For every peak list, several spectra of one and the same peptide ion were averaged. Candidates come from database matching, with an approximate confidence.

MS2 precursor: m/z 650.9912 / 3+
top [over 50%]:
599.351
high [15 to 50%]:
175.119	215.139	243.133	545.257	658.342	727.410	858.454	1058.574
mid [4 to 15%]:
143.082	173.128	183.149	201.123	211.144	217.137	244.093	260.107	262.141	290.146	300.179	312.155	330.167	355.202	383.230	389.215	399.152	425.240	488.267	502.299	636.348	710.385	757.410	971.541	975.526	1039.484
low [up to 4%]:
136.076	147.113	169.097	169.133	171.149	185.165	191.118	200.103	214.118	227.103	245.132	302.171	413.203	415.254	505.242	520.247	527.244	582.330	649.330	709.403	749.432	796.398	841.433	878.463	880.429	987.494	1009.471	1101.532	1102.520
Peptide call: AAAQK(+162.05)AFNEMQPIVDR
Conf.: very strong
Runners-up: none
Modifications: a hexose on K5
Share of listed intensity explained: 50%
Cleavages seen: 11 of 15
Species: Escherichia coli
Fragment annotation: 143.082 b2; 175.119 y1; 183.149 internal-PI-CO; 200.103 internal-AQ; 211.144 internal-PI; 214.118 b3; 244.093 internal-NE; 260.107 internal-MQ; 290.146 y2; 300.179 y5++; 355.202 y6-H2O++; 389.215 y3; 425.240 internal-PIVD; 502.299 y4; 582.330 y5-NH3; 599.351 y5; 709.403 y6-H2O; 710.385 y6-NH3; 727.410 y6; 796.398 y12-H2O++; 858.454 y7; 987.494 y8; 1101.532 y9; 1102.520 y9 iso1

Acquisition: Organism: Escherichia coli. Peptides were fragmented with HCD.